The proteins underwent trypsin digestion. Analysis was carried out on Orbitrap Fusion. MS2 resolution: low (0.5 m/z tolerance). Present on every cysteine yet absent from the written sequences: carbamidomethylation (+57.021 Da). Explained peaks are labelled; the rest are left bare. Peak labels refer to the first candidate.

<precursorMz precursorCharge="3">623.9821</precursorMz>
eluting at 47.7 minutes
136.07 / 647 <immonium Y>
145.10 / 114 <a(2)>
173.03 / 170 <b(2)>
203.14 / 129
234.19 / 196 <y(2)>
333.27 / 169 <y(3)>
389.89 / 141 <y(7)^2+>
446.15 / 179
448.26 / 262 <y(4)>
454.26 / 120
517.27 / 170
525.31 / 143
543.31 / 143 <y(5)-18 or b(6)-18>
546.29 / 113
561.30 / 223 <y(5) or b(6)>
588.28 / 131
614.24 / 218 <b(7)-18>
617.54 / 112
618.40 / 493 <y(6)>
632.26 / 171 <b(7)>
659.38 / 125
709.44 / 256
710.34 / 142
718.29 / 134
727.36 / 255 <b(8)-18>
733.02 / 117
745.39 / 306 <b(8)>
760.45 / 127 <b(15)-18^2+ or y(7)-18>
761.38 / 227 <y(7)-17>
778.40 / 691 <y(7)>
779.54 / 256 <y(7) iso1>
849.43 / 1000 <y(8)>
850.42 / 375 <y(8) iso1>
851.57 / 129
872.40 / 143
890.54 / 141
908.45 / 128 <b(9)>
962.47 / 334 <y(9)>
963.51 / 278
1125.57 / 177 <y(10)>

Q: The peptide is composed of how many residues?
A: 18 residues long.

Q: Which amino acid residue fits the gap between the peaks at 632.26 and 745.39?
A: Observed difference: 113.13. Matching residue: leucine or isoleucine (L/I). Residue mass: 113.08.

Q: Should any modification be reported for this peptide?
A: No, there is none to report.

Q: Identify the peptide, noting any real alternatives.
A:
#1 ATTDTAALYLACGIDVSK 99%